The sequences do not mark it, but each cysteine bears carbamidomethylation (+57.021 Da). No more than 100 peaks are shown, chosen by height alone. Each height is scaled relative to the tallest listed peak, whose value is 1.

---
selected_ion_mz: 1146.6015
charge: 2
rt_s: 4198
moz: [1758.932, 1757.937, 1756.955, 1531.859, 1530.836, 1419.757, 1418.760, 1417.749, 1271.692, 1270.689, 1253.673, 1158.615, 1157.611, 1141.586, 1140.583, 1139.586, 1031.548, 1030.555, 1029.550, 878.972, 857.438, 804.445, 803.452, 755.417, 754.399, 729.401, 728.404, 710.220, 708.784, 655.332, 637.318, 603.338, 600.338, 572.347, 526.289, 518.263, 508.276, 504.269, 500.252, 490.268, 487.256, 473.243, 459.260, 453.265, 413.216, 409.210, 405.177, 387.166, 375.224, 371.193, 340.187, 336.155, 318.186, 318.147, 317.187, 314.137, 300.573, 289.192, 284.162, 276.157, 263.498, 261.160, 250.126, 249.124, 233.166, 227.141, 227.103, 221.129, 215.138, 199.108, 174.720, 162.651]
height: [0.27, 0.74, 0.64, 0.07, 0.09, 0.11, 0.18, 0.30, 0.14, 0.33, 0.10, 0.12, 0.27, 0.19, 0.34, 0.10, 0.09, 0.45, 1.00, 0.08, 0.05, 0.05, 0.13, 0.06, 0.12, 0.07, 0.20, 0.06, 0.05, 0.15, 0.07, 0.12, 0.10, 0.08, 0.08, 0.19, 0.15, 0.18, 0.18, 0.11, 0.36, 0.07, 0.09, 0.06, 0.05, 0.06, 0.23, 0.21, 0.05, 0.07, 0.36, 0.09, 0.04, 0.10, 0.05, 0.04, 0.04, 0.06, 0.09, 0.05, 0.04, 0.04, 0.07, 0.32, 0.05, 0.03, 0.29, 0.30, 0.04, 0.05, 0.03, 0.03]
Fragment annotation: internal-PE-CO (199.108) | a2 (221.129) | internal-PE (227.103) | internal-LF-CO (233.166) | b2 (249.124) | b2 isotope (250.126) | internal-LF (261.160) | y2 (276.157) | internal-PES (314.137) | b3-H2O (318.147) | b3 (336.155) | internal-LPE (340.187) | y3 (375.224) | b4-H2O (405.177) | internal-PELF (487.256) | y4 (504.269) | b5-H2O (518.263) | internal-PESLV (526.289) | internal-PELFI (600.338) | y5 (603.338) | internal-PESLVE (655.332) | internal-PELFIQ (728.404) | internal-PELFIQ isotope (729.401) | y7 (803.452) | b8-H2O (857.438) | y15 2+ (878.972) | y9 (1029.550) | y9 isotope (1030.555) | y10-H2O (1139.586) | y10-NH3 (1140.583) | y10-NH3 isotope (1141.586) | y10 (1157.611) | y10 isotope (1158.615) | y11-NH3 (1253.673) | y11 (1270.689) | y11 isotope (1271.692) | y12 (1417.749) | y12 isotope (1418.760) | y12 2nd isotope (1419.757) | y13 (1530.836) | y15 (1756.955)
Best hit: TFSSLPELFIQPESLVEVEK
Reliability: 99%
Molecular formula: C106H166N22O34
Explained intensity: 72%
Cleavages seen: 13 of 19
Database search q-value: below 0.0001
Organism: Gibberella zeae
Neutral mass: 2291.188 Da

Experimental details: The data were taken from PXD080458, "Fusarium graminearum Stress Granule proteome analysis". Origin (species): Fusarium graminearum. The study characterises heat shock-induced stress granule-like structures in the wheat pathogen Fusarium graminearum, using purification followed by RNA-seq and proteomics. Proteins in the stress granule-enriched fraction were compared with whole-cell lysate under heat shock to find putative stress granule components, such as the mRNA export factor FgYra1. The sample: extract: stress granule-enriched fraction. Protein cleavage by trypsin. Note that the instrument was Q Exactive.